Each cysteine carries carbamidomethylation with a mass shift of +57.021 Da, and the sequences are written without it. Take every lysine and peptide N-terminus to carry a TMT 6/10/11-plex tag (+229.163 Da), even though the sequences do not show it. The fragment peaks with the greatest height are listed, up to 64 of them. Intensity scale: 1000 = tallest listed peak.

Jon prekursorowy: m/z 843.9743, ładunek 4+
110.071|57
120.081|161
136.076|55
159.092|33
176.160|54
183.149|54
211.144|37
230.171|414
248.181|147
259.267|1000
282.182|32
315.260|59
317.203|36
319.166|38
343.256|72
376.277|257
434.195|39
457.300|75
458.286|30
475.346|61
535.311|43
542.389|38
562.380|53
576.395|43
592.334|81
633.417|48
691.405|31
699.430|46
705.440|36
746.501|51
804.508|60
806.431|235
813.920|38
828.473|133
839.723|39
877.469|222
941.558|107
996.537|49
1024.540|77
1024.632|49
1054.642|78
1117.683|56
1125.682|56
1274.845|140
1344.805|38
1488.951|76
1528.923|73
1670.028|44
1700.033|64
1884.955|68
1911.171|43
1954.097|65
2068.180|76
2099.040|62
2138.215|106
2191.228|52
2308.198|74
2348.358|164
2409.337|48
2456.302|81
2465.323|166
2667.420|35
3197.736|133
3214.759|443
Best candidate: SFAGVDAFPIALNTNDVDKIVETVK, carrying a sodium ion in place of a proton (+21.982 Da) at an undetermined site
Posterior probability: 90%
Source protein: Bifunctional malic/malolactic enzyme (ytsJ, O34962) | Location: 97-121 | Species: Bacillus subtilis
Peak identities:
| m/z | ion |
|---|---|
| 120.08 | immonium F |
| 230.17 | tag ion |
| 282.18 | int(PIA) |
| 317.20 | b1 |
| 376.28 | y1 |
| 475.35 | y2 |
| 535.31 | b3 |
| 576.40 | y3 |
| 592.33 | b4 |
| 691.41 | b5 |
| 705.44 | y4 |
| 804.51 | y5 |
| 806.43 | b6 |
| 839.72 | p-17(4+) |
| 877.47 | b7 |
| 996.54 | a8 |
| 1024.54 | b8 |
| 1274.85 | y7 |
| 1488.95 | y9 |
| 1884.96 | b16 |
| 2068.18 | y14 |
| 2099.04 | b18 |
| 2456.30 | b19 |

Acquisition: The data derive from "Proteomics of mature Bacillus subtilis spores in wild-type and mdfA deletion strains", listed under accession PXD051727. The sample derives from Bacillus subtilis PY79. Protein digestion was performed with trypsin. Data were collected on Orbitrap Fusion.